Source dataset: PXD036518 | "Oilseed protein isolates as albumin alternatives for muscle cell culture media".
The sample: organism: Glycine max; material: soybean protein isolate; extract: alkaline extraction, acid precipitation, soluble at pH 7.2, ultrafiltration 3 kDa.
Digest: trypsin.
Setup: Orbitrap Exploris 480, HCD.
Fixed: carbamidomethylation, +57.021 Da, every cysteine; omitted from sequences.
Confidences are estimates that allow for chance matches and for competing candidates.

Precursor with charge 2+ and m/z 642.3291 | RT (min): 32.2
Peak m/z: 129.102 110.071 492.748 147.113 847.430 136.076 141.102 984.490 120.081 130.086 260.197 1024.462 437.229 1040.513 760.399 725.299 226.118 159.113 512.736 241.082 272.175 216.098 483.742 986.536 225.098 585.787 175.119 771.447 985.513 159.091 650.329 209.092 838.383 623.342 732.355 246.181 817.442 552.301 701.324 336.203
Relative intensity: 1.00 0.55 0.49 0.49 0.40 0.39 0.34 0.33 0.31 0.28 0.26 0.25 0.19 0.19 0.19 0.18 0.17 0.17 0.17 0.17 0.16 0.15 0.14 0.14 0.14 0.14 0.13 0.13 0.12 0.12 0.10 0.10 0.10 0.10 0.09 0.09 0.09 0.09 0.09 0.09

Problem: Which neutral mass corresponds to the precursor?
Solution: Multiplying (m/z − 1.00728) by 2 gives a neutral mass of 1282.644 Da.

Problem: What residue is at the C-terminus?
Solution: K = lysine.

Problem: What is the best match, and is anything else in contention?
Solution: LWHSHAYEIK (99%)

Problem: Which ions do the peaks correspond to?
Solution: 129.102 y1-H2O, 110.071 imm. H, 492.748 y8^2, 147.113 y1, 847.430 y7, 136.076 imm. Y, 984.490 y8, 130.086 y1-NH3, 260.197 y2, 1024.462 b8, 437.229 b3, 760.399 y6, 512.736 b8^2, 272.175 a2, 483.742 y8-H2O^2, 225.098 int(HS), 585.787 y9^2, 159.091 imm. W, 623.342 y5, 732.355 b6, 552.301 y4